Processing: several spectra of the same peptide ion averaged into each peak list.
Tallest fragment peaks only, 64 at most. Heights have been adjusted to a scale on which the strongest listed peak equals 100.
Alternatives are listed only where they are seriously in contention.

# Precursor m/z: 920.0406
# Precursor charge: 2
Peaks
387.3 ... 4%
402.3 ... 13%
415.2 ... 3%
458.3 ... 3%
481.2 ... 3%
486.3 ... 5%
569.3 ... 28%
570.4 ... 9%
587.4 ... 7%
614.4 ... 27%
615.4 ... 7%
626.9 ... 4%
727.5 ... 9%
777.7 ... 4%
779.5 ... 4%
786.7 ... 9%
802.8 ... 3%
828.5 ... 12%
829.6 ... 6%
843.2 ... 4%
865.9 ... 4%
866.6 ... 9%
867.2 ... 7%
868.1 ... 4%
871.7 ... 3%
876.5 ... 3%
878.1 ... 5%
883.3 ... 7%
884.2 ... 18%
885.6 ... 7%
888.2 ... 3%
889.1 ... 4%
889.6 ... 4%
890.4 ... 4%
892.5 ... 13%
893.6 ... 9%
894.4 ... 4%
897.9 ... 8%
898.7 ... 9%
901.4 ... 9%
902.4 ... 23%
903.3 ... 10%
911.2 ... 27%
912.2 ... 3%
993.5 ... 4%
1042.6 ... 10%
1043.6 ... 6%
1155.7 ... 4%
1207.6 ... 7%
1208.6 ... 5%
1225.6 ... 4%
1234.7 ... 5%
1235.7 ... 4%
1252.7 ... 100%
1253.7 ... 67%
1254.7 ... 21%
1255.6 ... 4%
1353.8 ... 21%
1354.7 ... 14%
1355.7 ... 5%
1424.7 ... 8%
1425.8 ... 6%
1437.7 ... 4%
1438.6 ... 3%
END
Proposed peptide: PGLFATPLLTTLPDKVR
Confidence: near certain
Theoretical neutral mass: 1838.0666 Da
Bonds covered: 12 of 16
Fragment ions: 1252.7 is y11, 1253.7 is y11 M+1, 569.3 is b6-H2O, 911.2 is precursor-H2O++, 614.4 is y5, 1353.8 is y12, 1354.7 is y12 M+1, 892.5 is b9-H2O, 402.3 is y3, 828.5 is y7, 1042.6 is y9, 786.7 is y14++, 893.6 is b9-H2O M+1, 727.5 is y6, 570.4 is b6-H2O M+1, 587.4 is b6, 615.4 is y5 M+1, 1043.6 is y9 M+1, 829.6 is y7 M+1, 486.3 is b5, 1234.7 is y11-H2O, 843.2 is y15++, 779.5 is b8-H2O, 626.9 is y11++, 1437.7 is b14, 993.5 is b10-H2O, 1155.7 is y10, 387.3 is a4, 1225.6 is b12, 458.3 is a5, 871.7 is y16++, 1438.6 is b14 M+1, 415.2 is b4

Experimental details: The analysed material came from Rattus norvegicus. Fragmentation mode: CID. MS2 resolution: low (0.5 m/z tolerance).